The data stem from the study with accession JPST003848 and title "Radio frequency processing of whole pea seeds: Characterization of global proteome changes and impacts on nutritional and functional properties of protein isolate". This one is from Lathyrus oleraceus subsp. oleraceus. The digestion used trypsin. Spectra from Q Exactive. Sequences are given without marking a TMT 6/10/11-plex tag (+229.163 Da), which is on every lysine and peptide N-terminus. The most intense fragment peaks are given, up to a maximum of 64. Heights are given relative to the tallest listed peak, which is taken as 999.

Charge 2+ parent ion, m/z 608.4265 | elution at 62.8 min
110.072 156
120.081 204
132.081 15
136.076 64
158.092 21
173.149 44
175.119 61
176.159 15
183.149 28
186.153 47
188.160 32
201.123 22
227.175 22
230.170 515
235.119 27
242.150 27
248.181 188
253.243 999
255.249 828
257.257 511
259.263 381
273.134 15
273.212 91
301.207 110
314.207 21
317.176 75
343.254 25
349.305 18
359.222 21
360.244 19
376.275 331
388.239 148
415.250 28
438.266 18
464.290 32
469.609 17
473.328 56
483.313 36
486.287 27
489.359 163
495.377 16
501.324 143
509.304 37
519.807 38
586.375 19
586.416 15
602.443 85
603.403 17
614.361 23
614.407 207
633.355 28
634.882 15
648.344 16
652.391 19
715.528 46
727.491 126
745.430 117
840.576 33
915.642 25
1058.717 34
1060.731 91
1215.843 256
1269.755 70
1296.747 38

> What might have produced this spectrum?
ASLLLLK
Probability correct: 0.98

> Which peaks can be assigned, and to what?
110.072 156 unassigned
120.081 204 unassigned
132.081 15 unassigned
136.076 64 unassigned
158.092 21 unassigned
173.149 44 unassigned
175.119 61 unassigned
176.159 15 unassigned
183.149 28 unassigned
186.153 47 unassigned
188.160 32 unassigned
201.123 22 unassigned
227.175 22 unassigned
230.170 515 whole tag
235.119 27 unassigned
242.150 27 unassigned
248.181 188 unassigned
253.243 999 unassigned
255.249 828 unassigned
257.257 511 unassigned
259.263 381 unassigned
273.134 15 unassigned
273.212 91 a1
301.207 110 b1
314.207 21 int SLL
317.176 75 unassigned
343.254 25 unassigned
349.305 18 unassigned
359.222 21 unassigned
360.244 19 a2
376.275 331 y1
388.239 148 b2
415.250 28 unassigned
438.266 18 unassigned
464.290 32 unassigned
469.609 17 unassigned
473.328 56 a3
483.313 36 b3-H2O
486.287 27 unassigned
489.359 163 y2
495.377 16 unassigned
501.324 143 b3
509.304 37 unassigned
519.807 38 unassigned
586.375 19 unassigned
586.416 15 a4
602.443 85 y3
603.403 17 unassigned
614.361 23 unassigned
614.407 207 b4
633.355 28 unassigned
634.882 15 unassigned
648.344 16 unassigned
652.391 19 unassigned
715.528 46 y4
727.491 126 b5
745.430 117 unassigned
840.576 33 b6
915.642 25 y6
1058.717 34 unassigned
1060.731 91 unassigned
1215.843 256 precursor
1269.755 70 unassigned
1296.747 38 unassigned

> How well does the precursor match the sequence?
Against the calculated m/z of 608.4257, the error is +1.4 ppm.

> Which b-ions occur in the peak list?
b1, b2, b3, b4, b5 and b6.